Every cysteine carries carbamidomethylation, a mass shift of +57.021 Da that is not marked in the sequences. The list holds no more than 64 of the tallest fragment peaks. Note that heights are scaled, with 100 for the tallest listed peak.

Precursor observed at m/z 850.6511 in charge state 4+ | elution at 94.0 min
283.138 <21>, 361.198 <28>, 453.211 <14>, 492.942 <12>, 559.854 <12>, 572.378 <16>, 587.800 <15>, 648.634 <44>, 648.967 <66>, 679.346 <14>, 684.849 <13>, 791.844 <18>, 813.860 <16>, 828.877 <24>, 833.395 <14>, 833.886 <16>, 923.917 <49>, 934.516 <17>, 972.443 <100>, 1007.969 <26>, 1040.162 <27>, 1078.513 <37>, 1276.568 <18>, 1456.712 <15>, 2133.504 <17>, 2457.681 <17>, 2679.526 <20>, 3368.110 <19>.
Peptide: APGGPGSPVKGPGYYAPPMEGEHQRGYTAEWR (60%); something unlisted (40%)
Observed mass: 3398.575 Da
Fragment annotation: 361.198 is y2, 923.917 is y15++, 972.443 is y16++, 648.634 is y16+++, 1007.969 is y17++, 1276.568 is y22++, 283.138 is b4, 1456.712 is b16, 453.211 is PGGPGS internal, 648.967 is y16+++ 13C

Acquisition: Species listed for the study: Leishmania tarentolae and Trypanosoma cruzi cruzi. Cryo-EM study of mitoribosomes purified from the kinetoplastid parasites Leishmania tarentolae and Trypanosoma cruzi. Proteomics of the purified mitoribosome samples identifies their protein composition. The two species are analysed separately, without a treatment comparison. The protease used was trypsin. Acquisition was done on Q Exactive.